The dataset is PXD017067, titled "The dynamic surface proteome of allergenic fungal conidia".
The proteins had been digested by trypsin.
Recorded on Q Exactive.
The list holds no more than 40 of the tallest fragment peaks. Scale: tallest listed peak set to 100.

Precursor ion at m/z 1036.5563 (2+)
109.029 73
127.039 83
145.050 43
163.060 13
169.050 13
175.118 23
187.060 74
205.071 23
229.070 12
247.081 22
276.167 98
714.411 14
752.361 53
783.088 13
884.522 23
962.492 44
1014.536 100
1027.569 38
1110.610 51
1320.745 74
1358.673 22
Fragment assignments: {"y2": 276.167, "y12": 1320.745, "b6": 752.361, "y10": 1110.610, "b8": 962.492, "y8": 884.522, "y1": 175.118, "b12": 1358.673, "y6": 714.411}
Best match: TTRYTEPIPEGIPVLETR
Reliability: 90%
Molecular formula: C92H150N24O30; Matched intensity: 44%; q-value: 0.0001; Neutral mass: 2071.098 Da; Cleavage: one end was not made by the enzyme